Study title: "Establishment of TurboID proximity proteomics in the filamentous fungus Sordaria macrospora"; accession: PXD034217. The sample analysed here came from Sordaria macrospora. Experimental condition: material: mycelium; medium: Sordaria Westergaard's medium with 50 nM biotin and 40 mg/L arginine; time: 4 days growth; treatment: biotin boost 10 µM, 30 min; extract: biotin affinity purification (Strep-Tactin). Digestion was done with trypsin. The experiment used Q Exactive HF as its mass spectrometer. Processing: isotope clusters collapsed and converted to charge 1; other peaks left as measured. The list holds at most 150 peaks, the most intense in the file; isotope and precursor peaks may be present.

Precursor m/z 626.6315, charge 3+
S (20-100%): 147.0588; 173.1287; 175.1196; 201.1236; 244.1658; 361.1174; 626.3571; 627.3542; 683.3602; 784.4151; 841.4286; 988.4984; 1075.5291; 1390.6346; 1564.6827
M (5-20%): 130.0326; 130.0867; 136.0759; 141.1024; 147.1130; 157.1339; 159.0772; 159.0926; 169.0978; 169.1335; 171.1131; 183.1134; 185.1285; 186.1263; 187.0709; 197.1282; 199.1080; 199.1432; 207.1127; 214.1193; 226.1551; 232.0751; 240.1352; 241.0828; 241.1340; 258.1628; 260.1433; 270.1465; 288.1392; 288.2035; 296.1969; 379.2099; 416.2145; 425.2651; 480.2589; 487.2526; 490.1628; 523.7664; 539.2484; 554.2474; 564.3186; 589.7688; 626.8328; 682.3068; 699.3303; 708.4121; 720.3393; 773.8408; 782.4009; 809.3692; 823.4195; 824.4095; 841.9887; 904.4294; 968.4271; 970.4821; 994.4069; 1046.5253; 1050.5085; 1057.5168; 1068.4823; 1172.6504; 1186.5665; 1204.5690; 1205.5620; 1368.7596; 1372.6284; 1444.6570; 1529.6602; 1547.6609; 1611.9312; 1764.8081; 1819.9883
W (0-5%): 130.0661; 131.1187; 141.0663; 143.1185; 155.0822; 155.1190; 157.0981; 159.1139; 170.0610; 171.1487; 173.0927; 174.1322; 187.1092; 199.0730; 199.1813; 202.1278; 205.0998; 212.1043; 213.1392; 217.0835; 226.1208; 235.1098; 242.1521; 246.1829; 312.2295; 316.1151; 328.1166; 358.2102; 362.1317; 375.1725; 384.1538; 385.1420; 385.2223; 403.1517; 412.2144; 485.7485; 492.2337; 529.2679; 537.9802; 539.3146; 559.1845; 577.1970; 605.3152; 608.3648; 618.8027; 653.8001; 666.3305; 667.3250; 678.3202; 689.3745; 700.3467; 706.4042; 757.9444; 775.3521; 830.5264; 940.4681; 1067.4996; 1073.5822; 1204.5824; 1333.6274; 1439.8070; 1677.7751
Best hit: LSIC[Propionamide]GEESFGTGSNHIR
Confidence in the match: 0.90
Could also be: none in contention
Molecular formula: C78H124N24O28S | Monoisotopic mass: 1876.8738 Da | Precursor mass error: -0.6 ppm | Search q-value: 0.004 | Source protein: Phosphoglucomutase (SMACR_04221, A0A8S8ZTC5) | Location: 361-377 | Observed mass: 1876.873 Da
Identified fragments:
175.1196 y1
288.2035 y2
425.2651 y3
683.3602 y6
784.4151 y7
841.4286 y8
988.4984 y9
1075.5291 y10
1204.5690 y11
1333.6274 y12
1390.6346 y13
1564.6827 y14
1677.7751 y15
1764.8081 y16
201.1236 b2
666.3305 y6-NH3
823.4195 y8-H2O
824.4095 y8-NH3
412.2144 y8-H2O++
970.4821 y9-H2O
485.7485 y9-H2O++
1057.5168 y10-H2O
529.2679 y10-H2O++
1186.5665 y11-H2O
1372.6284 y13-H2O
1547.6609 y14-NH3
773.8408 y14-H2O++
183.1134 b2-H2O
296.1969 b3-H2O
173.1287 a2
141.0663 internal GT-H2O
159.0772 internal GT
187.0709 internal GE
199.0730 internal ES-H2O
205.0998 internal FG
207.1127 internal SF-CO
217.0835 internal ES
232.0751 internal C[Propionamide]G
235.1098 internal SF
260.1433 internal IC[Propionamide]-CO
288.1392 internal IC[Propionamide]
316.1151 internal GEE
361.1174 internal C[Propionamide]GE
375.1725 internal SIC[Propionamide]
490.1628 internal C[Propionamide]GEE
174.1322 a2 iso1
202.1278 b2 iso1
1205.5620 y11 iso1